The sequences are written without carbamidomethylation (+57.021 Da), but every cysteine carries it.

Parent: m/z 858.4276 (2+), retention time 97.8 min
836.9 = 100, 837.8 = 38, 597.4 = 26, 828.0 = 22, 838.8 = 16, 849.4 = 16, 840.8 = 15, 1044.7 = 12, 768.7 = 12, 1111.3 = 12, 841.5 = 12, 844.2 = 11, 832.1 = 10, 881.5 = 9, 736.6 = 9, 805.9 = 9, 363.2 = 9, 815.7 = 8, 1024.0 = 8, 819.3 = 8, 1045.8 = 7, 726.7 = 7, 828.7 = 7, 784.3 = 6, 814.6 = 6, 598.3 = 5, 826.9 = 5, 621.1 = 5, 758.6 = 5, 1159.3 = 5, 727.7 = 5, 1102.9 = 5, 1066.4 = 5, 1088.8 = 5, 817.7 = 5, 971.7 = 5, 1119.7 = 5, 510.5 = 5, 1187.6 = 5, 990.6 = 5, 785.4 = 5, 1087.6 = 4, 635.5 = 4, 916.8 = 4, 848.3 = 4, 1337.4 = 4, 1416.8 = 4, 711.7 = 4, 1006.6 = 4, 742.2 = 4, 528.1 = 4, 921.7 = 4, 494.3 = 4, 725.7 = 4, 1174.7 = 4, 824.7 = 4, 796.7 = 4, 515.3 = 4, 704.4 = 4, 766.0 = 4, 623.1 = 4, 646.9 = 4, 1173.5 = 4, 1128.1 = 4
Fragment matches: y3+ +SEK (363.2) | y4+ +F (510.5) | y5+ +S (597.4) | y6+ +K[+43.0058] (768.7) | y7+ +L (881.5) | y8+ +Y (1044.7) | y11+ +DQE (1416.8) | y12++ +V (758.6) | b9+ (1119.7) | a5+ (515.3) | prec-H2O++ (849.4) | y5+ iso1 (598.3) | y8+ iso1 (1045.8)
Top candidate: LSVDQEYLK[+43.0058]SFSEK
Est. probability: 90%
Runners-up: none found
Mods: carbamylation on K9
Intensity explained: 21%
Bond coverage: 8 of 13
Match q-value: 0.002
Protein match: Iron-sulfur cluster assembly protein SufD (sufD, O32165)
Observed mass: 1714.841 Da
Residues whose order the peaks leave open: L1-S2, D4-E6, S12-K14

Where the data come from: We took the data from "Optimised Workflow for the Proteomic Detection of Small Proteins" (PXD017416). Organism(s): Bacillus subtilis subsp. subtilis str. 168. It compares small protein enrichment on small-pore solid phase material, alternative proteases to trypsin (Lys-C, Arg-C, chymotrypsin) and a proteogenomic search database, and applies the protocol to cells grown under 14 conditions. The sample: strain: 168 trp+; material: cells; extract: Lys-C digest; method: LTQ Orbitrap Elite, CID. The protein sample was treated with trypsin for digestion. Fragmentation was carried out by CID. Fragments were measured at unit resolution, so match them within 0.5 m/z.